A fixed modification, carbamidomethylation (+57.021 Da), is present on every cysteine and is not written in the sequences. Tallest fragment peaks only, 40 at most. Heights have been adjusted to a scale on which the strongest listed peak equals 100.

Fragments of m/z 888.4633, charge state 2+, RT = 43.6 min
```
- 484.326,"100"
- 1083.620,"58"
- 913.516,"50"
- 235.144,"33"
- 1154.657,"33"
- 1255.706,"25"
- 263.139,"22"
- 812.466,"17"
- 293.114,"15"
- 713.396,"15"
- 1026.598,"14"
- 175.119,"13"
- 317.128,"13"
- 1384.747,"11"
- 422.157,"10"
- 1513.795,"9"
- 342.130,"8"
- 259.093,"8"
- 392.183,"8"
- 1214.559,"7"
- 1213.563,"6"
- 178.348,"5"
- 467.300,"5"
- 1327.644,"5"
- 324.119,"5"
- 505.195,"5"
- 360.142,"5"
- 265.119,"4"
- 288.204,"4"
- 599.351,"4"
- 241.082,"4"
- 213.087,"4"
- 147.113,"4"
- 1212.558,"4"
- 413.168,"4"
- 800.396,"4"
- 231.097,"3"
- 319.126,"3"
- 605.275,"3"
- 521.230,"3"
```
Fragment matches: y1 +R = 175.119, y2 +L = 288.204, y4 +PV = 484.326, y5 +D = 599.351, y6 +N = 713.396, y7 +V = 812.466, y8 +T = 913.516, y9 +L = 1026.598, y10 +G = 1083.620, y11 +A = 1154.657, y12 +T = 1255.706, y13 +E = 1384.747, y14 +E = 1513.795, b2 +VY = 263.139, b3 +E = 392.183, b4 +E = 521.230, y4-17 = 467.300, a2 = 235.144, internal DP = 213.087, internal ET = 231.097, internal EE-18 = 241.082, internal EE = 259.093, internal YE-28 = 265.119, internal YE = 293.114, internal EET-18 = 342.130, internal EET = 360.142, internal YEE = 422.157
Plausible peptides: {"VYEETAGLTVNDPVLR": "99%"}
Mods: none
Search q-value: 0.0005
From protein: V-type proton ATPase catalytic subunit A (VHA-A, O23654)
Position in protein: 69-84
Measured neutral mass: 1774.912 Da
Cleavage: one end was not made by the enzyme
Order taken from the database: V1-Y2, P13-V14

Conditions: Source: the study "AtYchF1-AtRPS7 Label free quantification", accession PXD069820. The biological material was derived from Arabidopsis thaliana. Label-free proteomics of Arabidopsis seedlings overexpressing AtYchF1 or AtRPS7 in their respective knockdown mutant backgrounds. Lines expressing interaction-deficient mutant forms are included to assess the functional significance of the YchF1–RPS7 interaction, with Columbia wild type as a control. Sample conditions: material: whole seedlings; time: 11 days old. The proteins had been digested by trypsin. Precursors were fragmented using HCD; instrument: Orbitrap Fusion Lumos.